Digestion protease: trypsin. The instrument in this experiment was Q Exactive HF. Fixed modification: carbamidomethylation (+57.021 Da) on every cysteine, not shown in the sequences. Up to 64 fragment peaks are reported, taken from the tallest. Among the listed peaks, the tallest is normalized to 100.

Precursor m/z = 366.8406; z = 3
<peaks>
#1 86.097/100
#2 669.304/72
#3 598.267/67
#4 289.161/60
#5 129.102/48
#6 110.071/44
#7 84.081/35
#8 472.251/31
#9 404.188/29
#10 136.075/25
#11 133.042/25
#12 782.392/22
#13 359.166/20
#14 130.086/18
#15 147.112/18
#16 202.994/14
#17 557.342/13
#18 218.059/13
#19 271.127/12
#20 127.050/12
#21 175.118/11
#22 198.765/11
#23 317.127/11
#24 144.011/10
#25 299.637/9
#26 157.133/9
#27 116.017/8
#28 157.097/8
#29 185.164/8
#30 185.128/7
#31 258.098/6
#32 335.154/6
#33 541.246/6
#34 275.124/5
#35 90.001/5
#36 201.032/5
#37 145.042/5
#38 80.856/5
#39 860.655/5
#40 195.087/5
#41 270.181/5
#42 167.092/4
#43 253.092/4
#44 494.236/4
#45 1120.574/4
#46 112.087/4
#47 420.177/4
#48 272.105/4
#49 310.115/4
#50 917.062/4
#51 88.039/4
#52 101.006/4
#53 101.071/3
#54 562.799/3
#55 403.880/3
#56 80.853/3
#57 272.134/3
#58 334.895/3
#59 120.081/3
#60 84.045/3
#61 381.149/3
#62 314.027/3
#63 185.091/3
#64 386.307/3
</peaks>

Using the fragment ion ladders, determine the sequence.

Since the precursor at m/z 366.8406 has charge 3+, its neutral mass is 1097.500 Da.

The y ions, taken from the C-terminus, build up from water plus a proton (19.018):
y1 175.118: +156.100 = R
y2 289.161: +114.043 = N
y3 404.188: +115.027 = D
y4 541.246: +137.058 = H
y5 598.267: +57.021 = G
y6 669.304: +71.037 = A
y7 782.392: +113.088 = L/I
Subtracting the last y ion from MH+: 316.12 = maybe C(+57.02) + R; order not shown

Beginning at a proton (1.007), read the b ions from the N-terminus:
b2 218.059: +217.052 = maybe C(+57.02) + G; order not shown
b3 317.127: +99.068 = V

Combined: [217.052 Da]VLAGHDNR. These steps give only the mass of each gap. L is written for L/I.

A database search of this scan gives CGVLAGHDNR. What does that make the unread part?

C(cam)G accounts for the 217.052 gap (calc. 217.052).
Its calculated mass is 1097.504 Da, and the precursor gives 1097.500.

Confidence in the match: 0.99
Ion assignments:
86.097  immonium L/I
88.039  immonium D
110.071  immonium H
112.087  immonium R-NH3
129.102  internal GV-CO
133.042  a1
157.097  internal GV
157.133  internal LA-CO
167.092  internal GH-CO
175.118  y1
185.128  internal LA
195.087  internal GH
218.059  b2
253.092  internal HD
270.181  internal GVL
271.127  y4++
272.134  y2-NH3
289.161  y2
299.637  y5++
310.115  internal GHD
317.127  b3
335.154  y6++
381.149  internal AGHD
404.188  y3
541.246  y4
598.267  y5
669.304  y6
782.392  y7